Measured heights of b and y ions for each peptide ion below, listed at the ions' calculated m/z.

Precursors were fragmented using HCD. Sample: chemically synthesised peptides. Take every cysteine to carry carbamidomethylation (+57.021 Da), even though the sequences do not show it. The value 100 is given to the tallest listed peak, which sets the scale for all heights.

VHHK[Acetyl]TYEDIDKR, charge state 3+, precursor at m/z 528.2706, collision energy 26
152.111 (4%) <y2²⁺> / 175.119 (7%) <y1> /
237.135 (35%) <b2> / 266.166 (7%) <y4²⁺> /
303.214 (39%) <y2> / 323.177 (10%) <b5²⁺> /
323.680 (10%) <y5²⁺> / 374.194 (6%) <b3> /
388.201 (5%) <y6²⁺> / 404.709 (8%) <b6²⁺> /
418.241 (12%) <y3> / 469.230 (16%) <b7²⁺> /
469.733 (10%) <y7²⁺> / 520.256 (5%) <y8²⁺> /
526.743 (27%) <b8²⁺> / 531.325 (10%) <y4> /
544.299 (4%) <b4> / 583.285 (4%) <b9²⁺> /
605.309 (16%) <y9²⁺> / 640.799 (20%) <b10²⁺> /
645.347 (8%) <b5> / 646.352 (25%) <y5> /
673.839 (100%) <y10²⁺> / 742.368 (10%) <y11²⁺> /
775.394 (18%) <y6> / 808.410 (2%) <b6> /
937.453 (5%) <b7> / 938.458 (8%) <y7> /
1039.505 (6%) <y8> / 1052.480 (5%) <b8>

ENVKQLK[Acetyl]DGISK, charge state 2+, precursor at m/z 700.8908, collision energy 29
147.113 (26%) <y1> / 234.145 (100%) <y2> /
244.093 (81%) <b2> / 343.161 (30%) <b3> /
347.229 (8%) <y3> / 404.250 (71%) <y4> /
471.256 (5%) <b4> / 519.277 (38%) <y5> /
527.780 (6%) <b9²⁺> / 529.814 (55%) <y9²⁺> /
579.348 (42%) <y10²⁺> / 584.322 (2%) <b10²⁺> /
599.315 (22%) <b5> / 627.838 (8%) <b11²⁺> /
636.370 (31%) <y11²⁺> / 689.383 (51%) <y6> /
712.399 (17%) <b6> / 802.467 (61%) <y7> /
882.504 (14%) <b7> / 930.525 (91%) <y8> /
997.531 (27%) <b8> / 1054.553 (15%) <b9> /
1058.620 (63%) <y9> / 1157.689 (16%) <y10> /
1167.637 (20%) <b10> / 1254.669 (5%) <b11>

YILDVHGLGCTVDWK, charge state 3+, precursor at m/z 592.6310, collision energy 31
147.113 (10%) <y1> / 277.155 (24%) <b2> /
333.192 (49%) <y2> / 448.219 (11%) <y3> /
547.287 (3%) <y4> / 586.779 (38%) <y10²⁺> /
636.314 (25%) <y11²⁺> / 648.335 (4%) <y5> /
693.827 (15%) <y12²⁺> / 750.369 (100%) <y13²⁺> /
806.911 (16%) <y14²⁺> / 808.366 (2%) <y6> /
865.387 (16%) <y7> / 978.471 (6%) <y8> /
1035.493 (38%) <y9> / 1172.552 (7%) <y10>

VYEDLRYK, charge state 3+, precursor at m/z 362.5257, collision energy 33
147.113 (21%) <y1> / 290.184 (21%) <y4²⁺> /
310.176 (14%) <y2> / 347.698 (7%) <y5²⁺> /
412.219 (3%) <y6²⁺> / 466.277 (21%) <y3> /
493.751 (7%) <y7²⁺> / 579.361 (100%) <y4> /
694.388 (83%) <y5> / 823.431 (52%) <y6>

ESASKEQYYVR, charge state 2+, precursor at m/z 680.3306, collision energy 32
175.119 (62%) <y1> / 437.251 (19%) <y3> /
462.209 (12%) <b8²⁺> / 493.259 (29%) <y7²⁺> /
536.775 (21%) <y8²⁺> / 572.293 (20%) <y9²⁺> /
600.314 (34%) <y4> / 615.809 (45%) <y10²⁺> /
728.373 (42%) <y5> / 857.415 (100%) <y6> /
985.510 (30%) <y7> / 1072.542 (32%) <y8> /
1143.579 (20%) <y9>

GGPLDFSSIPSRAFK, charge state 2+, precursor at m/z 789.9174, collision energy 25
212.103 (18%) <b3> / 440.214 (18%) <b5> /
587.282 (9%) <b6> / 705.404 (100%) <y6> /
732.896 (27%) <y13²⁺> / 818.488 (9%) <y7> /
905.520 (18%) <y8> / 992.552 (36%) <y9> /
1139.621 (27%) <y10> / 1254.648 (18%) <y11>

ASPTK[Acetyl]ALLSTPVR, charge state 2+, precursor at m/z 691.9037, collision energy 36
159.076 (4%) <b2> / 175.119 (12%) <y1> /
256.129 (2%) <b3> / 357.177 (2%) <b4> /
371.240 (21%) <y3> / 472.288 (17%) <y4> /
513.819 (3%) <y9²⁺> / 527.282 (6%) <b5> /
559.320 (58%) <y5> / 564.343 (1%) <y10²⁺> /
598.320 (4%) <b6> / 612.869 (24%) <y11²⁺> /
656.385 (1%) <y12²⁺> / 672.404 (67%) <y6> /
785.488 (74%) <y7> / 856.525 (100%) <y8> /
1026.631 (47%) <y9> / 1127.678 (30%) <y10> /
1224.731 (13%) <y11>

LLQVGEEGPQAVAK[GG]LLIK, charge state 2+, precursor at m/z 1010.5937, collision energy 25
147.113 (7%) <y1> / 227.175 (13%) <b2> /
260.197 (13%) <y2> / 355.234 (78%) <b3> /
373.281 (20%) <y3> / 454.302 (31%) <b4> /
486.365 (15%) <y4> / 511.324 (12%) <b5> /
640.366 (21%) <b6> / 728.503 (15%) <y5> /
755.435 (7%) <y13²⁺> / 767.915 (5%) <b14²⁺> /
769.409 (39%) <b7> / 783.946 (22%) <y14²⁺> /
799.540 (31%) <y6> / 824.457 (19%) <b15²⁺> /
826.430 (21%) <b8> / 833.480 (58%) <y15²⁺> /
880.999 (15%) <b16²⁺> / 897.510 (69%) <y16²⁺> /
898.608 (19%) <y7> / 937.541 (9%) <b17²⁺> /
954.052 (22%) <y17²⁺> / 969.646 (19%) <y8> /
1051.542 (7%) <b10> / 1122.579 (15%) <b11> /
1194.757 (58%) <y10> / 1221.647 (22%) <b12> /
1251.778 (100%) <y11> / 1292.684 (11%) <b13> /
1380.821 (54%) <y12> / 1509.864 (22%) <y13> /
1534.822 (7%) <b14> / 1566.885 (73%) <y14> /
1647.906 (8%) <b15> / 1665.953 (27%) <y15>

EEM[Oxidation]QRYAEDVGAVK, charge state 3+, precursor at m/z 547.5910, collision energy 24
147.113 (10%) <y1> / 237.158 (3%) <y5²⁺> /
246.181 (9%) <y2> / 259.092 (7%) <b2> /
294.671 (3%) <y6²⁺> / 317.218 (3%) <y3> /
345.647 (1%) <b5²⁺> / 359.193 (4%) <y7²⁺> /
374.240 (47%) <y4> / 394.711 (5%) <y8²⁺> /
427.179 (3%) <b6²⁺> / 462.698 (3%) <b7²⁺> /
473.308 (30%) <y5> / 476.243 (3%) <y9²⁺> /
554.293 (62%) <y10²⁺> / 584.732 (3%) <b9²⁺> /
588.335 (70%) <y6> / 618.323 (72%) <y11²⁺> /
691.840 (57%) <y12²⁺> / 717.378 (100%) <y7> /
756.362 (8%) <y13²⁺> / 788.415 (44%) <y8> /
951.478 (13%) <y9>

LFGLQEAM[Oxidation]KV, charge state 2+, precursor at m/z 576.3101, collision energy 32
118.086 (5%) <y1> / 246.181 (13%) <y2> /
261.160 (36%) <b2> / 318.181 (43%) <b3> /
393.217 (17%) <y3> / 446.234 (6%) <y8²⁺> /
464.254 (13%) <y4> / 519.768 (14%) <y9²⁺> /
593.296 (18%) <y5> / 721.355 (24%) <y6> /
834.439 (12%) <y7> / 891.460 (100%) <y8> /
1038.529 (22%) <y9>

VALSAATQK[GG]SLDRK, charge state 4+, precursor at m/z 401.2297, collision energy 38
147.113 (8%) <y1> / 152.111 (3%) <y2²⁺> /
171.113 (27%) <b2> / 284.197 (5%) <b3> /
303.214 (51%) <y2> / 371.229 (3%) <b4> /
418.241 (21%) <y3> / 430.751 (9%) <y6²⁺> /
442.266 (4%) <b5> / 494.780 (3%) <y7²⁺> /
531.325 (24%) <y4> / 536.293 (7%) <b10²⁺> /
545.304 (9%) <y8²⁺> / 580.823 (6%) <y9²⁺> /
616.341 (4%) <y10²⁺> / 618.357 (100%) <y5> /
659.857 (3%) <y11²⁺> / 860.495 (44%) <y6> /
988.553 (14%) <y7> / 1089.601 (11%) <y8> /
1160.638 (5%) <y9>

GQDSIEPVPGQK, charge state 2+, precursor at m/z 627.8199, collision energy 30
147.113 (8%) <y1> / 186.087 (26%) <b2> /
301.114 (8%) <b3> / 313.187 (3%) <y6²⁺> /
332.193 (4%) <y3> / 388.146 (6%) <b4> /
429.246 (100%) <y4> / 501.230 (3%) <b5> /
535.280 (6%) <y10²⁺> / 625.367 (48%) <y6> /
754.409 (25%) <y7> / 826.394 (4%) <b8> /
867.493 (13%) <y8> / 954.525 (17%) <y9> /
1069.552 (26%) <y10>